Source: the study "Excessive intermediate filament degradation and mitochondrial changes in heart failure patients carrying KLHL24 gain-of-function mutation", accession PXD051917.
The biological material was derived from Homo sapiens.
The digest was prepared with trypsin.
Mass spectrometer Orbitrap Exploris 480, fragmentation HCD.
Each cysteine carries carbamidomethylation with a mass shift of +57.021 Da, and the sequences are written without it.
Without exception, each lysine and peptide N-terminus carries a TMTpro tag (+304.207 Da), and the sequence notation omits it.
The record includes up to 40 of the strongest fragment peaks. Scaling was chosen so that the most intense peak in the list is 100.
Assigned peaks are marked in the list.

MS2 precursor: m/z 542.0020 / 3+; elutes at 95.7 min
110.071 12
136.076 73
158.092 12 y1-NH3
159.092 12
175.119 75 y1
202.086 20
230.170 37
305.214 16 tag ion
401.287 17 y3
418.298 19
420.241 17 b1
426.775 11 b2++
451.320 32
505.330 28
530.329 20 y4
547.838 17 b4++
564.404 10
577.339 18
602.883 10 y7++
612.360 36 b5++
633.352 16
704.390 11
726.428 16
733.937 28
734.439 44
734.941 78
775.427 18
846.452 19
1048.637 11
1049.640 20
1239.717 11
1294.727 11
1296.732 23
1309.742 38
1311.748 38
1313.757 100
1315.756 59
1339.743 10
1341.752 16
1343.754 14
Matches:
- DKLEEILR, 90%
- DKLEELIR, 10%
PTMs: only the fixed ones
Chemical formula: C60[13C]14H128N14[15N]4O21
Theoretical neutral mass: 1622.9853 Da
Precursor mass error: -0.7 ppm
Intensity explained: 22%
Cleavages seen: 5 of 7
Order not shown by the fragments: L3-E4